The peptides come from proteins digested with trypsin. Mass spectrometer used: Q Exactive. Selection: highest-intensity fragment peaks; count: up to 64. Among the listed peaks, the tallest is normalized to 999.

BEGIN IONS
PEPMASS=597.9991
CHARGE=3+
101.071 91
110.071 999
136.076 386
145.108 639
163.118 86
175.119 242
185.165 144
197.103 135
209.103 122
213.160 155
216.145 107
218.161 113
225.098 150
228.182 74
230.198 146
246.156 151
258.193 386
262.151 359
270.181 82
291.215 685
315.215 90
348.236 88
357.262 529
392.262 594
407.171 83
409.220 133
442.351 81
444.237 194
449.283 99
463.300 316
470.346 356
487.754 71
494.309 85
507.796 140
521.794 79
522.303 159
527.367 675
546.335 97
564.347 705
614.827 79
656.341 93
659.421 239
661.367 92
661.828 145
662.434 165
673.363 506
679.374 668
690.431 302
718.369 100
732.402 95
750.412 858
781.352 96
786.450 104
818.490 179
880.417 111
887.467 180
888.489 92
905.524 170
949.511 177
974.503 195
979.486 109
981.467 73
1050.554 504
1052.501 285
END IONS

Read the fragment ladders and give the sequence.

Precursor: m/z 597.9991; charge: 3+; neutral mass: 1790.975 Da.

For the y series, read from the C-terminus and start from water plus a proton (19.018):
y1 291.215: +272.197 = K(+144.10)
y2 392.262: +101.047 = T
y3 463.300: +71.038 = A
y4 564.347: +101.047 = T
y5 679.374: +115.027 = D
y6 750.412: +71.038 = A
y7 887.467: +137.055 = H
y8 974.503: +87.036 = S
The gap from the last y ion to the whole peptide (MH+) is 817.48, which corresponds to a stretch that the mass alone does not identify

In the b series, reading runs from the N-terminus and begins at a proton (1.007):
b1 258.193: +257.186 = L/I with the terminal +144.10
b2 357.262: +99.069 = V
b3 470.346: +113.084 = L/I
b4 527.367: +57.021 = G
b5 690.431: +163.064 = Y
b6 818.490: +128.059 = Q
b7 905.524: +87.034 = S

The peptide that matches is [+144.1021]-IVIGYQSHADTATK[+144.1021], with a calculated mass of 1790.977 Da. Note that the steps do not separate L from I.

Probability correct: 0.99
Peak assignments:
291.215 → y1
392.262 → y2
463.300 → y3
564.347 → y4
679.374 → y5
750.412 → y6
887.467 → y7
444.237 → y7^2+
974.503 → y8
487.754 → y8^2+
661.828 → y11^2+
718.369 → y12^2+
258.193 → b1
357.262 → b2
470.346 → b3
527.367 → b4
690.431 → b5
818.490 → b6
905.524 → b7
521.794 → b8^2+
614.827 → b10^2+
546.335 → y4-18
661.367 → y5-18
732.402 → y6-18
888.489 → b7-17
656.341 → b11-18^2+
230.198 → a1
442.351 → a3
662.434 → a5
185.165 → internal VI-28
197.103 → internal SH-28
209.103 → internal HA
213.160 → internal VI
225.098 → internal SH
270.181 → internal VIG
101.071 → Imm-Q
110.071 → Imm-H
136.076 → Imm-Y
145.108 → intact tag